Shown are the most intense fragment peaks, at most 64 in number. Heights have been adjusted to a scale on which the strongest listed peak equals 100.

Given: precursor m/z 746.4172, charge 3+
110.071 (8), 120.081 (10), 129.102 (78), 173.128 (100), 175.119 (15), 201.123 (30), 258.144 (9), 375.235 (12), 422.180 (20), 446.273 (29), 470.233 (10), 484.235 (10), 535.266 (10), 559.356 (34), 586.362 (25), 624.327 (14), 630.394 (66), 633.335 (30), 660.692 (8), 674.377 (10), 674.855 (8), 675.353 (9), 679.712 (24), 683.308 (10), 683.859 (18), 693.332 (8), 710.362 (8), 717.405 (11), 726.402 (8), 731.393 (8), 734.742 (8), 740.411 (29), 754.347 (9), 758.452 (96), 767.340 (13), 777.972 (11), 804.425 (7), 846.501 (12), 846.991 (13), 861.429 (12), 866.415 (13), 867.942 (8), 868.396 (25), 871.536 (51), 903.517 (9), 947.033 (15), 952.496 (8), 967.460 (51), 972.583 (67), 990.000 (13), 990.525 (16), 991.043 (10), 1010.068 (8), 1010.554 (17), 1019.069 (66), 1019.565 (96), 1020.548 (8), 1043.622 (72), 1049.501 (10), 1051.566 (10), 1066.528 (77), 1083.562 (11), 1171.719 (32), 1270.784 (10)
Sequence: SLGSSNHANVVKATLQALASLR [0.99]
Modifications: none
Chemical formula: C95H165N31O31
Explained intensity: 78%
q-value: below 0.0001
Observed mass: 2236.230 Da
Residues whose order the peaks leave open: S20-L21
Labelled peaks:
ion	m/z
y_1	175.119
y_3	375.235
y_4	446.273
y_5	559.356
y_6	630.394
y_7	758.452
y_8	871.536
y_9	972.583
y_10	1043.622
y_11	1171.719
y_11 2+	586.362
y_12	1270.784
y_15 2+	777.972
y_16 2+	846.501
y_17 2+	903.517
y_18 2+	947.033
y_20 2+	1019.069
y_20 3+	679.712
y_21 3+	717.405
b_2	201.123
b_3	258.144
b_7	683.308
b_8	754.347
b_9	868.396
b_10	967.460
b_10 2+	484.235
b_11	1066.528
b_13 2+	633.335
b_14 2+	683.859
b_16 2+	804.425
y_20-H2O 2+	1010.068
y_20-NH3 2+	1010.554
b_11-NH3	1049.501
b_13-H2O 2+	624.327
b_14-H2O 2+	674.855
b_15-H2O 2+	731.393
a_2	173.128
immonium H	110.071
b_14-H2O 2+ isotope	675.353
y_20 2+ isotope	1019.565
Likely co-fragmented peptide: LFDMAREDPGELELLKYTPASALGSCR, charge 4, m/z 746.37; its peaks: y_4 422.180, y_5 535.266, y_7 693.332, y_9 861.429

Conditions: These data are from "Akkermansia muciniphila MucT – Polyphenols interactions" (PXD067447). Source organism: Akkermansia muciniphila ATCC BAA-835. Experimental condition: strain: MucT (ATCC BAA-835); material: cells; medium: basal medium; treatment: vehicle control; time: 21 h. Digestion was done with trypsin. How were the spectra acquired? On Orbitrap Exploris 480, using HCD.